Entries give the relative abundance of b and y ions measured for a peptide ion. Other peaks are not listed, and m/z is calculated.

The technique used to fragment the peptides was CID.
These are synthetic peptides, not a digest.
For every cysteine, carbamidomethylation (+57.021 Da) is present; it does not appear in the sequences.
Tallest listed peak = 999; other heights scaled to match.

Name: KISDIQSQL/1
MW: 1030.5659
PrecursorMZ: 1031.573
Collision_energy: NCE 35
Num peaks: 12
329.218 41 b3
347.193 23 y3
444.245 295 b4
475.251 60 y4
557.329 375 b5
588.335 76 y5
685.388 406 b6
703.362 17 y6
772.420 418 b7
790.394 37 y7
900.479 999 b8
903.478 88 y8

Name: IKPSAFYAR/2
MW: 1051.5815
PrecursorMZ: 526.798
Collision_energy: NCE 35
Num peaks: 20
175.119 2 y1
213.639 1 b4^2+
242.186 150 b2
246.156 2 y2
249.158 1 b5^2+
314.166 1 y5^2+
339.239 2 b3
406.208 122 y7^2+
409.219 5 y3
426.271 1 b4
470.256 24 y8^2+
497.308 5 b5
556.288 12 y4
627.325 11 y5
644.377 1 b6
714.357 11 y6
807.440 1 b7
811.410 999 y7
878.477 3 b8
939.505 1 y8

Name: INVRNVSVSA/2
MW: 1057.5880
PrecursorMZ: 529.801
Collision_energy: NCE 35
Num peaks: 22
177.087 246 y2
228.134 31 b2
276.155 45 y3
299.177 4 b5^2+
327.203 19 b3
348.711 2 b6^2+
363.187 54 y4
392.227 30 b7^2+
416.238 7 y8^2+
441.761 219 b8^2+
473.259 6 y9^2+
483.304 24 b4
485.277 599 b9^2+
576.299 12 y6
597.347 10 b5
696.415 269 b6
732.400 51 y7
783.447 204 b7
831.468 59 y8
882.516 999 b8
945.511 9 y9
969.548 6 b9

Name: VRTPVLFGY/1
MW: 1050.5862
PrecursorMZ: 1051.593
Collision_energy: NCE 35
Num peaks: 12
357.224 54 b3
386.171 23 y3
454.277 5 b4
499.255 36 y4
553.346 58 b5
598.324 15 y5
666.430 60 b6
695.376 179 y6
796.424 226 y7
813.498 141 b7
870.520 999 b8
952.525 46 y8

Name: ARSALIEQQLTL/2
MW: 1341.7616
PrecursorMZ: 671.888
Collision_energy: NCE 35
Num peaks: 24
228.146 9 b2
233.150 106 y2
315.178 9 b3
346.234 24 y3
371.216 14 b7^2+
386.215 36 b4
474.292 47 y4
499.275 258 b9^2+
499.299 258 b5
555.817 379 b10^2+
602.351 82 y5
606.341 999 b11^2+
612.383 437 b6
636.370 6 y11^2+
731.393 195 y6
741.425 172 b7
844.477 74 y7
869.484 134 b8
957.562 25 y8
997.543 193 b9
1028.599 3 y9
1110.627 443 b10
1115.631 20 y10
1211.674 7 b11

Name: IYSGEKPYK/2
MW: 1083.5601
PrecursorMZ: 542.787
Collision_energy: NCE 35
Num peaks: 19
277.155 140 b2
310.176 6 y2
361.198 10 y6^2+
364.187 39 b3
388.203 4 b7^2+
404.714 281 y7^2+
407.229 62 y3
421.208 2 b4
469.735 1 b8^2+
486.245 309 y8^2+
535.324 82 y4
550.251 18 b5
664.366 20 y5
678.346 23 b6
721.388 108 y6
775.398 10 b7
808.420 999 y7
938.462 61 b8
971.483 72 y8

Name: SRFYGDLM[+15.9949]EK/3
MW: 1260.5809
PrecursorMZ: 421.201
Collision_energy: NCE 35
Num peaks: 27
122.574 1 b2^2+
147.113 189 y1
196.108 18 b3^2+
212.099 23 y3^2+
244.140 163 b2
268.641 328 y4^2+
276.155 167 y2
277.640 144 b4^2+
306.150 474 b5^2+
326.155 361 y5^2+
354.665 590 y6^2+
363.664 999 b6^2+
391.209 460 b3
423.191 7 y3
436.197 54 y7^2+
493.724 235 b8^2+
509.731 181 y8^2+
536.275 743 y4
554.272 550 b4
558.245 765 b9^2+
611.294 291 b5
651.302 438 y5
708.323 443 y6
726.321 272 b6
839.405 16 b7
871.387 5 y7
986.440 4 b8

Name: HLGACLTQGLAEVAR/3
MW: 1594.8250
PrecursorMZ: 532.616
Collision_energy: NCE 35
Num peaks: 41
173.116 24 y3^2+
175.119 61 y1
190.108 1 b4^2+
237.637 7 y4^2+
246.156 162 y2
251.150 41 b2
270.123 132 b5^2+
273.156 36 y5^2+
308.172 9 b3
326.665 72 b6^2+
329.698 86 y6^2+
345.224 233 y3
358.208 100 y7^2+
377.189 551 b7^2+
379.209 31 b4
422.238 292 y8^2+
441.219 197 b8^2+
469.729 281 b9^2+
472.762 142 y9^2+
474.267 603 y4
526.271 96 b10^2+
539.240 90 b5
545.304 999 y5
561.790 571 b11^2+
609.319 12 y11^2+
626.311 398 b12^2+
652.324 223 b6
658.388 157 y6
673.348 20 y13^2+
675.845 625 b13^2+
711.364 433 b14^2+
715.410 661 y7
753.371 140 b7
843.468 219 y8
881.430 73 b8
938.451 127 b9
944.516 30 y9
1051.535 17 b10
1057.600 1 y10
1122.572 2 b11
1251.615 1 b12

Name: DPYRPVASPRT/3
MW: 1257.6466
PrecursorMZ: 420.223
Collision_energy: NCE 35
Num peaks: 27
120.066 11 y1
187.113 31 y3^2+
213.087 99 b2
230.629 64 y4^2+
266.629 70 b4^2+
276.167 11 y2
315.156 67 b5^2+
364.690 404 b6^2+
373.219 194 y3
376.150 191 b3
400.208 336 b7^2+
442.259 227 y8^2+
443.725 122 b8^2+
460.251 217 y4
492.251 27 b9^2+
523.791 999 y9^2+
531.289 267 y5
532.251 223 b4
570.301 156 b10^2+
572.317 105 y10^2+
629.304 9 b5
630.357 23 y6
727.410 31 y7
728.373 45 b6
799.410 20 b7
883.511 1 y8
886.442 3 b8

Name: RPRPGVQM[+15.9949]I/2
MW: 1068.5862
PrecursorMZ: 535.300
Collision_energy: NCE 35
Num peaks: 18
254.161 899 b2
279.137 94 y2
282.672 24 b5^2+
332.206 53 b6^2+
396.235 253 b7^2+
407.196 36 y3
408.723 81 y7^2+
410.262 376 b3
457.250 52 y8^2+
469.753 999 b8^2+
563.286 4 y5
564.336 11 b5
660.339 524 y6
663.405 46 b6
791.464 29 b7
816.440 475 y7
913.492 417 y8
938.499 1 b8